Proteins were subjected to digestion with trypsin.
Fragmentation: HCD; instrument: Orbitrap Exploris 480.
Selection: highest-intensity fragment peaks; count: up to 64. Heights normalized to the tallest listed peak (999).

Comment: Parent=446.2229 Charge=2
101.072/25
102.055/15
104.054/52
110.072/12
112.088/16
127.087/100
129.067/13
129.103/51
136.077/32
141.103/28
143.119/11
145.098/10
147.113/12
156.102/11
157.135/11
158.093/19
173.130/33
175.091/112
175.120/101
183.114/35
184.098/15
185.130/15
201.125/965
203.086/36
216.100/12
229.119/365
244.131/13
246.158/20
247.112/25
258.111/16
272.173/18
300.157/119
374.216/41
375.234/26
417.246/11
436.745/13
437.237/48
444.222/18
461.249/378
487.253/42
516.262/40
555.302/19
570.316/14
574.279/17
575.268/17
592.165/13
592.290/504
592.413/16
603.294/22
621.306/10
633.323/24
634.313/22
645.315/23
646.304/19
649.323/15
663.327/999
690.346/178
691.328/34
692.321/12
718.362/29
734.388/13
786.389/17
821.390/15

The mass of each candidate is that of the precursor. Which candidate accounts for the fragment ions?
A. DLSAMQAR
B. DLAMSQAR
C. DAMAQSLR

Option B.

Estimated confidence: 0.99
Ion assignments:
101.072 → immonium Q
104.054 → immonium M
112.088 → immonium R-NH3
157.135 → internal-LA-CO
158.093 → y1-NH3
175.091 → internal-AM-CO
175.120 → y1
185.130 → internal-LA
201.125 → a2
203.086 → internal-AM
216.100 → internal-SQ
229.119 → b2
246.158 → y2
300.157 → b3
374.216 → y3
444.222 → y4-NH3
461.249 → y4
574.279 → y5-H2O
575.268 → y5-NH3
592.290 → y5
645.315 → y6-H2O
646.304 → y6-NH3
663.327 → y6
Likely interfering peptide: RIMDSIR (2+, m/z 445.75): y3 375.234, b4 516.262, b5 603.294, y5 621.306, y6 734.388